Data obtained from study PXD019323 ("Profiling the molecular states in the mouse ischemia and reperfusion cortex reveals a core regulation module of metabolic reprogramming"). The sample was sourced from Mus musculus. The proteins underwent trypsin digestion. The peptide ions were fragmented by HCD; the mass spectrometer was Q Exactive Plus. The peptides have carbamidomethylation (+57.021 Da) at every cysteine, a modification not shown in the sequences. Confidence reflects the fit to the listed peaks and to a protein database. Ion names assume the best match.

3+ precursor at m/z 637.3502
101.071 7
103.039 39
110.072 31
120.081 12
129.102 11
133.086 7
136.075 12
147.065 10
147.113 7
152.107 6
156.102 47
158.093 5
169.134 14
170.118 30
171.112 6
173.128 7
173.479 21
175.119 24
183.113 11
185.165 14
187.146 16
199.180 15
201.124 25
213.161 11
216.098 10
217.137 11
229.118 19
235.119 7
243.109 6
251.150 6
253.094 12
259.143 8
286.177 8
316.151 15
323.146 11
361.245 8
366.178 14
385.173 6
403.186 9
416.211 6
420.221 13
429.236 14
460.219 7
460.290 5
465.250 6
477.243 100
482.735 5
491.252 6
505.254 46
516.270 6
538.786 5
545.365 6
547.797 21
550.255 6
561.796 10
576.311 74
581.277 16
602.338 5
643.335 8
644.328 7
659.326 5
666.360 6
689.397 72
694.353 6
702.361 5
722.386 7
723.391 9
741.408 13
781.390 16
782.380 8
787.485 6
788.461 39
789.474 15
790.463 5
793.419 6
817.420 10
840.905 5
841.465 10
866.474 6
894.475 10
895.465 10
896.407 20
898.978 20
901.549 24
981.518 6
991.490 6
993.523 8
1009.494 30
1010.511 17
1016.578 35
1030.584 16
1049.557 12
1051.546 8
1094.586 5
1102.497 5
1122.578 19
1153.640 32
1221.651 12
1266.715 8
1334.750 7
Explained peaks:
175.119	y1
420.221	y4
477.243	y5
576.311	y6
689.397	y7
788.461	y8
901.549	y9
1016.578	y10
1153.640	y11
1266.715	y12
741.408	y14^2
841.465	y15^2
898.978	y16^2
229.118	b2
429.236	b3
516.270	b4
644.328	b5
894.475	b7
1009.494	b8
505.254	b8^2
1122.578	b9
561.796	b9^2
1221.651	b10
1334.750	b11
158.093	y1-NH3
259.143	y2-NH3
460.219	y5-NH3
991.490	b8-H2O
201.124	a2
866.474	a7
1094.586	a9
185.165	int IV-CO
213.161	int IV
216.098	int SQ
251.150	int IH
253.094	int HD
316.151	int DK(lac)
366.178	int IHD
385.173	int DK(lac)S-H2O
403.186	int DK(lac)S
465.250	int HDIV
101.071	imm. Q
110.072	imm. H
Rank 1: LDK(lac)SQIHDIVLVGGSTR - strong
Mods: lactylation on K3
Calculated mass: 1909.0269 Da
Share of listed intensity explained: 58%
Cleavages seen: 14 of 16
Protein match: Heat shock cognate 71 kDa protein (Hspa8, P63017)
Residues: 326-342
Measured neutral mass: 1909.029 Da
Order not shown by the fragments: G14-T16